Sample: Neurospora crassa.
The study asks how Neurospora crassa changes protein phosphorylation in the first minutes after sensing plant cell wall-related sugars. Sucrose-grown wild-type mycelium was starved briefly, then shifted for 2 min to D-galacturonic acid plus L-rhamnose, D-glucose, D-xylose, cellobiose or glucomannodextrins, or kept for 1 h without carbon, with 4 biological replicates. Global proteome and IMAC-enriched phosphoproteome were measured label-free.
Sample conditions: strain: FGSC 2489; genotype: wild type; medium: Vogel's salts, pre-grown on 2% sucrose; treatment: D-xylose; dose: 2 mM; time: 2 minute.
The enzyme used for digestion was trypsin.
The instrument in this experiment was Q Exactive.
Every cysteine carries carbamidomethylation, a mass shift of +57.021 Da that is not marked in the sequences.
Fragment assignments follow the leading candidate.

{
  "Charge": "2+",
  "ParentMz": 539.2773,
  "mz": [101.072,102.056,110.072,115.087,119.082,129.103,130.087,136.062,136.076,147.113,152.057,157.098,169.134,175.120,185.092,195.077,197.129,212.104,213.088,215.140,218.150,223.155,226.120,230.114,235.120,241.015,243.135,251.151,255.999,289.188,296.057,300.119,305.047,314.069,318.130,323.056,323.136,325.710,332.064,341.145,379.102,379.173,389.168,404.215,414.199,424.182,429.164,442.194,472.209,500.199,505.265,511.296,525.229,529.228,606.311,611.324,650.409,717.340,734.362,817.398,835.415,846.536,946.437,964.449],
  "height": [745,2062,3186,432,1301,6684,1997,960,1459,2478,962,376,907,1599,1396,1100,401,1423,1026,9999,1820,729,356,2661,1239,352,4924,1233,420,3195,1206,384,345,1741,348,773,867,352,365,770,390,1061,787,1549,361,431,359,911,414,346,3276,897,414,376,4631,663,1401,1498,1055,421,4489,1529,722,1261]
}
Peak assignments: y1 147.11; y2 218.15; y3 289.19; y4 404.22; y5 505.27; y6 606.31; y7 734.36; y8 835.42; y9 964.45; b2 243.14; y1-H2O 129.10; y1-NH3 130.09; y7-NH3 717.34; y8-H2O 817.40; y9-H2O 946.44; a2 215.14; internal TQ-H2O 212.10; internal TQ 230.11; internal TTD-H2O 300.12; internal TTD 318.13; internal TTDA 389.17; Q immonium 101.07; E immonium 102.06
Peptide matches:
  IETQTTDAAK - secure
Mods: none; Molecular formula: C44H76N12O19; Share of listed intensity explained: 62%; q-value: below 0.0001; Protein match: Pyridine nucleotide-disulfide oxidoreductase (ndi-1, Q7RXQ5); Position in protein: 395-404; Protein's organism: Neurospora crassa